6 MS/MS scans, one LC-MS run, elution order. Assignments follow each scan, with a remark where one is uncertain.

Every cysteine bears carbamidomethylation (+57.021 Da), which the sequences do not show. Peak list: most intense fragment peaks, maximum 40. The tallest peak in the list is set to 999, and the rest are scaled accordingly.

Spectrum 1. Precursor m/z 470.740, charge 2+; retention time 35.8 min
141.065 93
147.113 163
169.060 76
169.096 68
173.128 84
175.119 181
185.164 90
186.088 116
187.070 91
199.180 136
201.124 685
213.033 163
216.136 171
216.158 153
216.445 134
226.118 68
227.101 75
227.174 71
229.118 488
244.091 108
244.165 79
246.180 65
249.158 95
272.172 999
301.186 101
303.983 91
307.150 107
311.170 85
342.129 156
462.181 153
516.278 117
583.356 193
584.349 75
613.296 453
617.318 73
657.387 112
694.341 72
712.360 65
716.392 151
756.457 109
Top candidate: DIVPEDPR
Reliability: low
Peak identities: 175.119 (y1), 201.124 (a2), 227.101 (internal PE), 229.118 (b2), 272.172 (y2), 307.150 (y5++), 342.129 (internal PED), 613.296 (y5), 712.360 (y6)

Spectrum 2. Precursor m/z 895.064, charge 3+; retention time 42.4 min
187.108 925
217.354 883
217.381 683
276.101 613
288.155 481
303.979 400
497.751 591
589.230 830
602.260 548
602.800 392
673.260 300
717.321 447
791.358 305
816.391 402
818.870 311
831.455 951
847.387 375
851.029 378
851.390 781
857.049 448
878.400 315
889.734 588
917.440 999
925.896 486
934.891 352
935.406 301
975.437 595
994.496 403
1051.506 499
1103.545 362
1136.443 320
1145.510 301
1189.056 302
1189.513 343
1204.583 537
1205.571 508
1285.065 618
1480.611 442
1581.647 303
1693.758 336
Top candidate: none found

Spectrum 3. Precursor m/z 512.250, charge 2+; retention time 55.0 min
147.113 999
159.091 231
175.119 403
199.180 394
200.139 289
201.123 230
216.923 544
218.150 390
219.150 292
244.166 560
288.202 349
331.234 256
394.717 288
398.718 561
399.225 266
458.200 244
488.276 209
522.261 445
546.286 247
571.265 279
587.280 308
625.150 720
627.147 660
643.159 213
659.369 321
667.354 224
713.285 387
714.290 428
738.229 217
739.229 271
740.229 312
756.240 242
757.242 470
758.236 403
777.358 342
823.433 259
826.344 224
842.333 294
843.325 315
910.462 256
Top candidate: no reliable match

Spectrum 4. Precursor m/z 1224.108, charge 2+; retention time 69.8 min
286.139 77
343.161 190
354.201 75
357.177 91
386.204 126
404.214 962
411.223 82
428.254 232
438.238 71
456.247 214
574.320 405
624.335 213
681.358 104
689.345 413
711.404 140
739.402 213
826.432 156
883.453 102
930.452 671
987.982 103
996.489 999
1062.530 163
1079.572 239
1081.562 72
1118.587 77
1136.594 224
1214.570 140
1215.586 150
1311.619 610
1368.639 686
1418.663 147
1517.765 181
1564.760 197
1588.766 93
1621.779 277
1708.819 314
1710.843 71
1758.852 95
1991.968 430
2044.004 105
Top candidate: not identified

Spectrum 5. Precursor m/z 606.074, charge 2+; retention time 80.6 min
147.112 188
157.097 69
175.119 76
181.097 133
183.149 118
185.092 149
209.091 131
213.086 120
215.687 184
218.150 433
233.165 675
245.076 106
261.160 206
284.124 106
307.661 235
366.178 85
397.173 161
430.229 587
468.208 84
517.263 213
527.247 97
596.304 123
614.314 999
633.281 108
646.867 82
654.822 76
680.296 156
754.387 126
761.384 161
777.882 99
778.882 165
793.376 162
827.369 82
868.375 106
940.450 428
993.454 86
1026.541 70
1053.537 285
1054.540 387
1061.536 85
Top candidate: not identified
A peptide near this m/z would explain some peaks: FLLDHQGELFPSPDAK, charge 3, m/z 605.31; its peaks: 147.112 (y1), 218.150 (y2), 261.160 (b2), 430.229 (y4), 517.263 (y5), 614.314 (y6), 754.387 (b6), 761.384 (y7), 940.450 (b8), 1053.537 (b9)

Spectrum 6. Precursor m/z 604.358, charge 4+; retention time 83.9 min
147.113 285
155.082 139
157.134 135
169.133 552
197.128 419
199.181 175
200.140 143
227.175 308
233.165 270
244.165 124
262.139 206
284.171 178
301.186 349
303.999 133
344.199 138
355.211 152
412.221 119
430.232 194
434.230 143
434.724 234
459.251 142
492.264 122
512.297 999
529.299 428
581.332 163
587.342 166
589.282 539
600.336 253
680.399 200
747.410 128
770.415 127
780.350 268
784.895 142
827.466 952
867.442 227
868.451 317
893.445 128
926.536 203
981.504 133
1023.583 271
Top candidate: no confident match

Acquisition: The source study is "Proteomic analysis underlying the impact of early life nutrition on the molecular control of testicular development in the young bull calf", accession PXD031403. Source organism: Bos taurus. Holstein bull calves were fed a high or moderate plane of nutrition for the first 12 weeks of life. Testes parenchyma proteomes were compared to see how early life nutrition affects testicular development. Sample conditions: material: testes parenchyma. Peptides were produced with trypsin as the protease. Which instrument and fragmentation? Q Exactive and HCD.